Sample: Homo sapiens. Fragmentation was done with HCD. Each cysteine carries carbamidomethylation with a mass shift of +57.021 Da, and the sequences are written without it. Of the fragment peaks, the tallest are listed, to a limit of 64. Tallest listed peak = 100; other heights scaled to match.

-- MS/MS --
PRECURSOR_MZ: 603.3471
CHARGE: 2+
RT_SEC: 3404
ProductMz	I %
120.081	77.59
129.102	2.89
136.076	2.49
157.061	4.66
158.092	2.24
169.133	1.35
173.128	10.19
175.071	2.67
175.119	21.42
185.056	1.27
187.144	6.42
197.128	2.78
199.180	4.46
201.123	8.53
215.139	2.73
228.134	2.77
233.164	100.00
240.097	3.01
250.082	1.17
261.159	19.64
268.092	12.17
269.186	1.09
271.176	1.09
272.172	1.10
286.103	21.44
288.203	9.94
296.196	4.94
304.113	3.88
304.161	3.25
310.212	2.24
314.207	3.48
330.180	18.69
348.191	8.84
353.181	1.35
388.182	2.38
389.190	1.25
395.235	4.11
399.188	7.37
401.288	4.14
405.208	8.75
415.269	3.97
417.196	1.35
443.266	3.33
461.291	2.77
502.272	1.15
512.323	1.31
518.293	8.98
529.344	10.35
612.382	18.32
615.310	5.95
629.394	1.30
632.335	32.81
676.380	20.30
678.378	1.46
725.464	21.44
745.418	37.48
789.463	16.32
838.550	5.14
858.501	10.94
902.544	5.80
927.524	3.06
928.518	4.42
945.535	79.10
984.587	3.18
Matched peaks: 175.119 (y1) | 304.161 (y2) | 405.208 (y3) | 518.293 (y4) | 632.335 (y5) | 745.418 (y6) | 858.501 (y7) | 945.535 (y8) | 261.159 (b2) | 348.191 (b3) | 158.092 (y1-NH3) | 388.182 (y3-NH3) | 615.310 (y5-NH3) | 927.524 (y8-H2O) | 330.180 (b3-H2O) | 443.266 (b4-H2O) | 233.164 (a2) | 173.128 (internal IS-CO) | 187.144 (internal LT-CO) | 197.128 (internal LT-H2O) | 201.123 (internal IS) | 215.139 (internal LT) | 228.134 (internal LN) | 296.196 (internal ISL-H2O) | 314.207 (internal ISL) | 120.081 (immonium F)
Best candidate: FISLLNLTER
Posterior probability: 99%
Molecular formula: C55H92N14O16 | Theoretical neutral mass: 1204.6816 Da | Protein match: BRCA2 and CDKN1A-interacting protein (BCCIP, Q9P287) | Location: 127-136 | Species: Homo sapiens | Order not shown by the fragments: F1-I2